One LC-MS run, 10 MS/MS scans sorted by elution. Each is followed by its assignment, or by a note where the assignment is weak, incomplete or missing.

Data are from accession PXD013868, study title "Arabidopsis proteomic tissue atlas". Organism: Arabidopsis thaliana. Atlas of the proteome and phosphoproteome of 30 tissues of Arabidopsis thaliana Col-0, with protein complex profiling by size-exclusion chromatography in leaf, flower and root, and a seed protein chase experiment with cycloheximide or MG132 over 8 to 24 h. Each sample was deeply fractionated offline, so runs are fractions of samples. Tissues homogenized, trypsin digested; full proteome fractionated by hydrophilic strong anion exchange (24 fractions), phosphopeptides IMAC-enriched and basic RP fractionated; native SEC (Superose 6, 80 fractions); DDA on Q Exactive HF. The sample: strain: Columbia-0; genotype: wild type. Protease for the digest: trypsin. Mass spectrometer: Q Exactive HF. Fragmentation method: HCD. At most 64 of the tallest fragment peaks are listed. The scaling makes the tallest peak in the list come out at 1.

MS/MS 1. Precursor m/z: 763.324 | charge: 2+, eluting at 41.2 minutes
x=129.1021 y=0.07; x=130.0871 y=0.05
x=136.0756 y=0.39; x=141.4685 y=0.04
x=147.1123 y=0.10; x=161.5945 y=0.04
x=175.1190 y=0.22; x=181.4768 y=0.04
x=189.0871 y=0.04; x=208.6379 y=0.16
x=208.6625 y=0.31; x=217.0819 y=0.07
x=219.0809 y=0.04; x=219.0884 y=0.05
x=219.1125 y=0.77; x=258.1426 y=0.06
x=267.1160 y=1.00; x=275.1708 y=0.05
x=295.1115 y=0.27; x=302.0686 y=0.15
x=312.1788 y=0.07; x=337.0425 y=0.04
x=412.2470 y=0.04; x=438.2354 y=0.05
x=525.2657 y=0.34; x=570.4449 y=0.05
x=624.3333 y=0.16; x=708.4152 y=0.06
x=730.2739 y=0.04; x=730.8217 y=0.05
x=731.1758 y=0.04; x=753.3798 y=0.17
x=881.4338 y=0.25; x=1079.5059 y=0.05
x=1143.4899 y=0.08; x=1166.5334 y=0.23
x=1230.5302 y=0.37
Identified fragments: 147.11 y1 +K; 275.17 y2 +Q; 438.24 y3 +Y; 525.27 y4 +S; 624.33 y5 +V; 753.38 y6 +E; 881.43 y8 +GA; 1143.49 y10 +DM[Oxidation]; 1230.53 y11 +S; 295.11 b2 +YM; 129.10 y1-H2O; 130.09 y1-NH3; 258.14 y2-NH3; 1166.53 y11-CH4SO; 267.12 a2; 730.82 precursor-CH4SO++; 219.08 internal MS; 136.08 imm. Y
Peptide call: YMSDM[Oxidation]GAEVSYQK selected as M+1, 0.99
Calculated mass: 1523.6272 Da | Measured neutral mass: 1524.633 Da (M+1 peak)

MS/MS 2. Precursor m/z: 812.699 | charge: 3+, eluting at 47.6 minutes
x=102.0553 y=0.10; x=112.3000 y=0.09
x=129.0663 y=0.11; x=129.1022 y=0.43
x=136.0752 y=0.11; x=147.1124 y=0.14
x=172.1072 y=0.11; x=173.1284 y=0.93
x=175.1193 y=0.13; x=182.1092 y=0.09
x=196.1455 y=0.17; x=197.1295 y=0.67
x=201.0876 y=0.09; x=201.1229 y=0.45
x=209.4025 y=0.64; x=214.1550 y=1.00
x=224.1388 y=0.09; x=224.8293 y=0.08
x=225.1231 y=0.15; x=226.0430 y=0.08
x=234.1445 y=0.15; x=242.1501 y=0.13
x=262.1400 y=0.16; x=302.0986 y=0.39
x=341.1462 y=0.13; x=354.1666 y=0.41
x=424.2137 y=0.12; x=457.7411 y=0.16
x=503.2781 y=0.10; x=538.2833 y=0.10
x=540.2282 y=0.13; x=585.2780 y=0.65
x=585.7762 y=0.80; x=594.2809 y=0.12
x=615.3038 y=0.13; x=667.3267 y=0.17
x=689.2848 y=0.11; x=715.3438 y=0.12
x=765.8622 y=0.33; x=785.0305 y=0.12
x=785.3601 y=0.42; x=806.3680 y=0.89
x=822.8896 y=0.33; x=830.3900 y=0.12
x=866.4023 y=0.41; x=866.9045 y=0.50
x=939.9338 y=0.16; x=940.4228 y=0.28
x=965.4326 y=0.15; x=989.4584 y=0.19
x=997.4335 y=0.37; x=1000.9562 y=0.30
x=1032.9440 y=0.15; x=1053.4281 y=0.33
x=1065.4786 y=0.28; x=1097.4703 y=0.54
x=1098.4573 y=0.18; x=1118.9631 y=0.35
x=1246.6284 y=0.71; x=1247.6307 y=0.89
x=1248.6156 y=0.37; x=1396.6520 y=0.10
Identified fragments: 175.12 y1 +R; 457.74 y7++; 615.30 y9++ +WE; 715.34 y11++ +AE; 765.86 y12++ +T; 822.89 y13++ +N; 866.40 y14++ +S; 939.93 y15++ +M[Oxidation]; 997.43 y16++ +D; 1032.94 y17++ +A; 1097.47 y18++ +E; 242.15 b2 +QI; 965.43 y16-CH4SO++; 1000.96 y17-CH4SO++; 1065.48 y18-CH4SO++; 224.14 b2-H2O; 225.12 b2-NH3; 354.17 b3-NH3; 424.21 b4-H2O; 540.23 b5-NH3; 214.16 a2; 806.37 precursor-H2O+++; 102.06 imm. E; 866.90 y14++ 13C
Peptide call: QIEADM[Oxidation]SNTAEWEQRPTQER selected as M+1, 0.98
Calculated mass: 2434.0819 Da | Measured neutral mass: 2435.075 Da (M+1 peak)

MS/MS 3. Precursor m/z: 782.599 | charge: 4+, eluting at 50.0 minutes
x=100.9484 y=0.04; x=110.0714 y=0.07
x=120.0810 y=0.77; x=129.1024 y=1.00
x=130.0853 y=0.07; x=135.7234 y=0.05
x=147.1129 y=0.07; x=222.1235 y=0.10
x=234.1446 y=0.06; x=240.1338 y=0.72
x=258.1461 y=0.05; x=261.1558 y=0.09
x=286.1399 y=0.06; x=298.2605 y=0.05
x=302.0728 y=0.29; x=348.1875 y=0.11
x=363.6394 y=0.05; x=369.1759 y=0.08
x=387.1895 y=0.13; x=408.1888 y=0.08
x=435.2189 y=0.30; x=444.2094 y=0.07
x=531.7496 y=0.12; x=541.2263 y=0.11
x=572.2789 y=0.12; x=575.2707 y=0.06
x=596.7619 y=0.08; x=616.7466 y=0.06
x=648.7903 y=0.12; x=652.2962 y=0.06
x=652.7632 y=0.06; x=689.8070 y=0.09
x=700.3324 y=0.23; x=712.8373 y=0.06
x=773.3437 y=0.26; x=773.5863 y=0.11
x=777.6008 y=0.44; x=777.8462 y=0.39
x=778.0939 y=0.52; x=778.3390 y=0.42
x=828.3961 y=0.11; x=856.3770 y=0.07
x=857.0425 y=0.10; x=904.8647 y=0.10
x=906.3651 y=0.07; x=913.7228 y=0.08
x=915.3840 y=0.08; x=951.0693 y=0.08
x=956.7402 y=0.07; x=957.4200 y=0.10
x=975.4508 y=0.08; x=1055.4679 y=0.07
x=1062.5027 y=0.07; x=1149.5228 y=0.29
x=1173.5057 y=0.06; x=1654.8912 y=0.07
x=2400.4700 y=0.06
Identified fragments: 147.11 y1 +K; 261.16 y2 +N; 348.19 y3 +S; 435.22 y4 +S; 572.28 y5 +H; 700.33 y6 +Q; 828.40 y7 +Q; 975.45 y8 +F; 1062.50 y9 +S; 531.75 y9++; 1149.52 y10 +S; 575.27 y10++; 648.79 y11++ +F; 712.84 y13++ +GA; 856.38 y24+++; 913.72 y26+++ +GN[Deamidated]; 956.74 y27+++ +E; 258.15 b2 +EK; 387.19 b3 +E; 444.21 b4 +G; 1173.51 b11; 915.38 b18++; 129.10 y1-H2O; 130.09 y1-NH3; 240.13 b2-H2O; 369.18 b3-H2O; 541.23 b5-H2O; 777.60 precursor-H2O++++; 777.85 precursor-NH3++++; 286.14 internal N[Deamidated]GI; 110.07 imm. H; 120.08 imm. F; 778.09 precursor-NH3++++ 13C; 778.34 precursor-NH3++++ 13C2
Peptide call: EKEGN[Deamidated]GIEEADKNGDNGAFSSFQQHSSNK selected as M+2, 0.45 / EKEGNGIEEADKNGDN[Deamidated]GAFSSFQQHSSNK selected as M+2, 0.35 / EKEGNGIEEADKN[Deamidated]GDNGAFSSFQQHSSNK selected as M+2, 0.10
Measured neutral mass: 3126.367 Da (M+2 peak)

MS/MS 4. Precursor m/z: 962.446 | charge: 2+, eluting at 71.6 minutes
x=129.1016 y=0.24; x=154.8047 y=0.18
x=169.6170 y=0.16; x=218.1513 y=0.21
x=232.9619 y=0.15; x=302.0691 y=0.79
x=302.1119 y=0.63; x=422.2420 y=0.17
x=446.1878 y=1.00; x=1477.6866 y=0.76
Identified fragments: 218.15 y2 +AK; 422.24 y4 +GF; 1477.69 y13; 446.19 b4; 129.10 y1-H2O
Peptide call: KSDDPDLC[Carbamidomethyl]VDNELGFAK selected as M+1, 0.60
Measured neutral mass: 1922.877 Da (M+1 peak)

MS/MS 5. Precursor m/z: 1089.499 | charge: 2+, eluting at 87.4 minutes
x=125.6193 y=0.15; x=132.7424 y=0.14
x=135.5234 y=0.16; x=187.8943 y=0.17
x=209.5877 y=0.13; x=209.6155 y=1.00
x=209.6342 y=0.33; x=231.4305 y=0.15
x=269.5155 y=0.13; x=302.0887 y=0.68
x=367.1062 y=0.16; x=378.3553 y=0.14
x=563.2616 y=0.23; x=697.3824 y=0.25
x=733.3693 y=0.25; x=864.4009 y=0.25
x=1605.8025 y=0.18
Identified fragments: 563.26 y4; 733.37 y6 +GL; 864.40 y7 +M
Peptide call: IGLQENNDDNTVMGLC[Carbamidomethyl]IDR selected as M+1, 0.40 / IGLQEN[Deamidated]NDDNTVMGLC[Carbamidomethyl]IDR, 0.05 / IGLQENN[Deamidated]DDNTVMGLC[Carbamidomethyl]IDR, 0.05
Measured neutral mass: 2176.983 Da (M+1 peak)

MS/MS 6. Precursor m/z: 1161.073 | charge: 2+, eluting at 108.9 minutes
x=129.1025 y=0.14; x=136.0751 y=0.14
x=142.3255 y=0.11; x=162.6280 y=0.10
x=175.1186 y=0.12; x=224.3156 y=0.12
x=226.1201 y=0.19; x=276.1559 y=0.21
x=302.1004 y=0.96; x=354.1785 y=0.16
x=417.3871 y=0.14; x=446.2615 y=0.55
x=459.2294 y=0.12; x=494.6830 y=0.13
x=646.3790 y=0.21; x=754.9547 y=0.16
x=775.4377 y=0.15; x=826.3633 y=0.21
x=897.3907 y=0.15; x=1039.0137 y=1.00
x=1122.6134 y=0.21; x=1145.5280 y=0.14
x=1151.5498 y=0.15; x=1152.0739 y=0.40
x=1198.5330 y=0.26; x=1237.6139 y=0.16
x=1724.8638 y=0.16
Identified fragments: 276.16 y2 +EK; 446.26 y4 +GL; 646.38 y6 +SL; 1122.61 y10; 1237.61 y11 +D; 1039.01 y19++; 826.36 b7; 897.39 b8 +A; 1198.53 b11 +SVD; 129.10 y1-H2O; 226.12 b2-H2O; 1151.55 precursor-H2O++; 1152.07 precursor-NH3++; 354.18 internal PQQ
Peptide call: KDPQQNDASVDSFLESLGLEK selected as M+1, 0.90
Calculated mass: 2319.1230 Da | Measured neutral mass: 2320.131 Da (M+1 peak)

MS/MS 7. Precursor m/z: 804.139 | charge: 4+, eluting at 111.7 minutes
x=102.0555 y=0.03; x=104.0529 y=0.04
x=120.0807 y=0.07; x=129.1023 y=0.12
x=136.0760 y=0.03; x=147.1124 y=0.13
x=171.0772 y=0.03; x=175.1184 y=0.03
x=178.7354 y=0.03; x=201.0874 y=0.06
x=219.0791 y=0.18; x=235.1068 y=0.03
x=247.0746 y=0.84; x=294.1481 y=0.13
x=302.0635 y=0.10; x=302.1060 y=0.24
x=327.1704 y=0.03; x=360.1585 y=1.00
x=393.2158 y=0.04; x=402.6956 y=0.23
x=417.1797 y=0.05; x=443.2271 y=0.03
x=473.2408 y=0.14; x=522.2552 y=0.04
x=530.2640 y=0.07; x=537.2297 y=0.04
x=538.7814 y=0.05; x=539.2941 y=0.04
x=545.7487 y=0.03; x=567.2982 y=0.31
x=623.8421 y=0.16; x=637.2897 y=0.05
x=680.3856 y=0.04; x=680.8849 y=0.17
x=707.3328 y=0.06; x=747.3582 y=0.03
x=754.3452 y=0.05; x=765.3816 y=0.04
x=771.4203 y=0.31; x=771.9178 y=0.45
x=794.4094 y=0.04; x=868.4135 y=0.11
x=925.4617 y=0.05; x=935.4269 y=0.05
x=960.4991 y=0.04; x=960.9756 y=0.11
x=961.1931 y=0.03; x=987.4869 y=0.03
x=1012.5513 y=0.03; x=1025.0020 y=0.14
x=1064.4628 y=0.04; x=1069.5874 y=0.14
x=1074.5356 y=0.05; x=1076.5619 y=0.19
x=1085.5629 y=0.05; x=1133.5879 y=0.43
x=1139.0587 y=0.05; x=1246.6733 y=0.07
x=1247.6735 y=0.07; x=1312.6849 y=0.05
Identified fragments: 175.12 y1 +R; 537.23 y4 +MAC[Carbamidomethyl]; 707.33 y6 +GL; 402.70 y7++ +P; 935.43 y8 +M; 1064.46 y9 +E; 747.36 b13++; 868.41 b15++ +LE; 1025.00 b18++ +LAE; 1074.54 b19++ +V; 1139.06 b20++ +E; 102.06 imm. E; 104.05 imm. M; 120.08 imm. F
Peptide call: VKDM[Oxidation]SQADFGRLELELAEVEMPGLMAC[Carbamidomethyl]R selected as M+2, 0.90
Calculated mass: 3210.5182 Da | Measured neutral mass: 3212.527 Da (M+2 peak)

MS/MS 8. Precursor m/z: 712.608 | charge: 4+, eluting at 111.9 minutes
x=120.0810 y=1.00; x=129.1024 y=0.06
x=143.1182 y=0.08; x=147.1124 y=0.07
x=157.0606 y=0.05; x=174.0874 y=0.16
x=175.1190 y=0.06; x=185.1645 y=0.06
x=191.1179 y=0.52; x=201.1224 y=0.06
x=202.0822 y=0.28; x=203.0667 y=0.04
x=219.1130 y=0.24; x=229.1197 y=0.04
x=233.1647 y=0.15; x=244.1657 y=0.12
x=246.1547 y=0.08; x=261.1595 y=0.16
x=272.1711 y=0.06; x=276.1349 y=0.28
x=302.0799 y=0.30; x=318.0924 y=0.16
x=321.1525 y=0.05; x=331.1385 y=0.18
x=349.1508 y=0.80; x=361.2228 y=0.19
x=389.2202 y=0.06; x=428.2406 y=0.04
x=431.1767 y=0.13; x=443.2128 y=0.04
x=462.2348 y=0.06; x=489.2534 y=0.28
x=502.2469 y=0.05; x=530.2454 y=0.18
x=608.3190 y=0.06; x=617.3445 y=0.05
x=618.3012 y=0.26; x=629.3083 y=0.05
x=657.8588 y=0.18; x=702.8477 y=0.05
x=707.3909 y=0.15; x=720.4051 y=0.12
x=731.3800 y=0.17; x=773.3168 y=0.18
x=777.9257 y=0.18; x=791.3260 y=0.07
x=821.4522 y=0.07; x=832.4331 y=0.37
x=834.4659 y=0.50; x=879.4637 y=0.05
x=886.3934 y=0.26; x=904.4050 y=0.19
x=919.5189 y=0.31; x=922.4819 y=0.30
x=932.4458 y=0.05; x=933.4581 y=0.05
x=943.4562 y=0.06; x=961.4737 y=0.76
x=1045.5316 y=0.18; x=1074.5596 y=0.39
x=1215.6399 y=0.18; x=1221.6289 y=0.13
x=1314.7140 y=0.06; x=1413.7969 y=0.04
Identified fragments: 147.11 y1 +K; 244.17 y2 +P; 617.34 y5 +MNK; 932.45 y8 +DEA; 1045.53 y9 +I; 1215.64 y11 +GI; 608.32 y11++; 1314.71 y12 +V; 657.86 y12++; 1413.80 y13 +V; 707.39 y13++; 821.45 y15++ +DL; 922.48 y17++ +SD; 791.33 b7; 904.41 b8 +L; 502.25 b9++ +V; 129.10 y1-H2O; 773.32 b7-H2O; 886.39 b8-H2O
Peptide call: EAM[Oxidation]EKGELVSDDLVVGIIDEAMNKPK selected as M+1, 0.90
Calculated mass: 2845.4089 Da | Measured neutral mass: 2846.403 Da (M+1 peak)

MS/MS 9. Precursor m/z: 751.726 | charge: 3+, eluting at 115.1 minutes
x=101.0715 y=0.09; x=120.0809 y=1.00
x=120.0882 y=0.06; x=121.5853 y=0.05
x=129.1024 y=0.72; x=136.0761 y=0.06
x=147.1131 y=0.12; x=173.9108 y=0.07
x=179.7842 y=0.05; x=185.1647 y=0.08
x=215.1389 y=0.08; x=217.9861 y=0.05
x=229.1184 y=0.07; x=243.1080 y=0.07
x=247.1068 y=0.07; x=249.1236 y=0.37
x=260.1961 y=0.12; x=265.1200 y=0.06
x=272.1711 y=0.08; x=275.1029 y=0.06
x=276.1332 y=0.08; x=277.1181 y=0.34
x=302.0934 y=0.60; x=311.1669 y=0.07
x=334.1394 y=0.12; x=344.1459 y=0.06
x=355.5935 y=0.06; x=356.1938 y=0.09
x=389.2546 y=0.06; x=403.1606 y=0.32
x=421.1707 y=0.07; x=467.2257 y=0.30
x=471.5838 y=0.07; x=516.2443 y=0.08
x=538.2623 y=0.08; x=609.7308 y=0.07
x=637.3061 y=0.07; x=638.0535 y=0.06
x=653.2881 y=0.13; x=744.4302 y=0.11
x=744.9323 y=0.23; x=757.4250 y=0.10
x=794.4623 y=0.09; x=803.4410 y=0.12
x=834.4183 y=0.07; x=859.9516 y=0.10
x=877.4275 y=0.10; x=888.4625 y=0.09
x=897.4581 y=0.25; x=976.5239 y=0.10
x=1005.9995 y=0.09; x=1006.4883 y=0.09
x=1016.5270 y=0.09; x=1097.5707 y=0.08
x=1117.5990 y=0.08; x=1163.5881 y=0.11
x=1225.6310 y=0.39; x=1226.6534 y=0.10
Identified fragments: 272.17 y2 +PR; 757.43 y6; 888.46 y7 +M; 1016.53 y8 +Q; 1163.59 y9 +F; 834.42 y13++; 1006.00 y16++ +DDI; 877.43 b7; 344.15 internal DDI; 101.07 imm. Q; 120.08 imm. F; 136.08 imm. Y
Peptide call: LKDDIYEVIFQMVEEKPR selected as M+1, 0.90
Calculated mass: 2251.1559 Da | Measured neutral mass: 2252.156 Da (M+1 peak)

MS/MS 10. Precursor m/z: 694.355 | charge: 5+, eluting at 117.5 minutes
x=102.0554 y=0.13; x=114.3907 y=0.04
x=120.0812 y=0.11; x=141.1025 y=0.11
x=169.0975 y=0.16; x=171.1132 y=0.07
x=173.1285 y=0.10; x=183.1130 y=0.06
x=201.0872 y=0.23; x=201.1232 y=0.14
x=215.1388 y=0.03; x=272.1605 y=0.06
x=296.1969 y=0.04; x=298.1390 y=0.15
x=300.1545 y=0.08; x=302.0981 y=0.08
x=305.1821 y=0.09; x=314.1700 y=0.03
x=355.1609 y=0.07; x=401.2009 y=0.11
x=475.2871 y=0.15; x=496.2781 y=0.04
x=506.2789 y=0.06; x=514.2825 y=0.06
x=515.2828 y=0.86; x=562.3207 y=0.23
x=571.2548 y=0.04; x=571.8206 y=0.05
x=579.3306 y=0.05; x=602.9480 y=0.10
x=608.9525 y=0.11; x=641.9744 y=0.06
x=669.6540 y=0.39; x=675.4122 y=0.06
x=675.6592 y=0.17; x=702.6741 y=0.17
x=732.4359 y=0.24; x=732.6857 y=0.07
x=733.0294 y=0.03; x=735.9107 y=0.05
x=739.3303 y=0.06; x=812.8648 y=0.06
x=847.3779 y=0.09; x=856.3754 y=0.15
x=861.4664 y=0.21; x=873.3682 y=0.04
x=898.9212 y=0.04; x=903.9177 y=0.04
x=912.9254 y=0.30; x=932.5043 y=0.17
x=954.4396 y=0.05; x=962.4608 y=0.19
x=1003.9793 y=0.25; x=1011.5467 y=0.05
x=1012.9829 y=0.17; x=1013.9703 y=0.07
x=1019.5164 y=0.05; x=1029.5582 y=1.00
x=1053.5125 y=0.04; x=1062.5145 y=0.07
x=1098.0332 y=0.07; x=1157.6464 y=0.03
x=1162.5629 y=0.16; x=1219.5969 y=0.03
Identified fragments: 305.18 y3 +GTK; 475.29 y5 +GL; 562.32 y6 +S; 861.47 y9 +EGL; 932.50 y10 +A; 1029.56 y11 +P; 515.28 y11++; 571.82 y12++ +I; 201.12 y4-NH3++; 1011.55 y11-H2O; 506.28 y11-H2O++; 141.10 internal PA-CO; 169.10 internal PA; 171.11 internal VA; 201.09 internal AE; 272.16 internal TVA; 298.14 internal PAE; 300.15 internal VAE; 314.17 internal AEI; 355.16 internal PAEG; 401.20 internal TVAE; 102.06 imm. E; 120.08 imm. F
Peptide call: AMGTKDVRVDEEFFSLVTVAEIPAEGLSGLGTK selected as M+1, 0.90
Calculated mass: 3465.7701 Da | Protein: Ribosomal protein L31e family protein (MIK19.16, A8MR49) | Protein positions: 47-79 | Measured neutral mass: 3466.739 Da (M+1 peak)